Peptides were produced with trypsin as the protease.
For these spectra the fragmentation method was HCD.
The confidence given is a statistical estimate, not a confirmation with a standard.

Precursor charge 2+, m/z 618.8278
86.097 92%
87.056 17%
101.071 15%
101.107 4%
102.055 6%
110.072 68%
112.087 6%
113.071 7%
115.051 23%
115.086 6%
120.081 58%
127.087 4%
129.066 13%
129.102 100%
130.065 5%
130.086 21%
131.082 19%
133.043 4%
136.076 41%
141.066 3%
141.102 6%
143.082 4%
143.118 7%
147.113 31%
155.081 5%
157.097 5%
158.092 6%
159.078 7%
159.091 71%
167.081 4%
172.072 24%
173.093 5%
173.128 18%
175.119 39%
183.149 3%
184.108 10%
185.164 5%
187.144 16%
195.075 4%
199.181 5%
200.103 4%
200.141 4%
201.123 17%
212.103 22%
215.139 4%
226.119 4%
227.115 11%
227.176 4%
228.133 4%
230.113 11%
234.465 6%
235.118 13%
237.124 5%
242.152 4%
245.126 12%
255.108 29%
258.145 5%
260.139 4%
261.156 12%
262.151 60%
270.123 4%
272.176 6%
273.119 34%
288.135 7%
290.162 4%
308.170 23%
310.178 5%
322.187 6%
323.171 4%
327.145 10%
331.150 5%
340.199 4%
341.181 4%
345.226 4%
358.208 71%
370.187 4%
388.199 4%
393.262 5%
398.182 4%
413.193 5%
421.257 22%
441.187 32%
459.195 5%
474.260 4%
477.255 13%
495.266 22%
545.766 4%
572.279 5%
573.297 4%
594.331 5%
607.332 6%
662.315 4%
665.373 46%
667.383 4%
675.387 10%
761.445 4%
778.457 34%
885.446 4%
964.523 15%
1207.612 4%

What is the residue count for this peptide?
It contains 11 residues.

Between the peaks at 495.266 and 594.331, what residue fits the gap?
The difference is 99.065, which corresponds to valine (V), residue mass 99.068.

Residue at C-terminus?
Lysine [K].

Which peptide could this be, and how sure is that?
(+43.01)-AGTWLAVHPNK
Confidence in the match: almost certain

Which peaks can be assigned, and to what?
86.097 [imm(L/I)], 87.056 [a1], 101.107 [imm(K)], 110.072 [imm(H)], 115.051 [b1], 129.102 [y1-H2O], 130.086 [y1-NH3], 131.082 [GT-CO internal], 141.066 [GT-H2O internal], 147.113 [y1], 159.078 [GT internal], 159.091 [imm(W)], 172.072 [b2], 184.108 [PN-CO internal], 212.103 [PN internal], 235.118 [HP internal], 245.126 [a3], 255.108 [b3-H2O], 260.139 [TW-CO internal], 261.156 [y2], 270.123 [TW-H2O internal], 273.119 [b3], 288.135 [TW internal], 308.170 [AVH internal], 340.199 [y3-H2O], 341.181 [y3-NH3], 358.208 [y3], 421.257 [LAVH internal], 441.187 [b4-H2O], 459.195 [b4], 474.260 [y8-NH3²⁺], 477.255 [y4-H2O], 495.266 [y4], 572.279 [b5], 594.331 [y5], 665.373 [y6], 778.457 [y7]

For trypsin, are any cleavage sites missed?
No missed sites.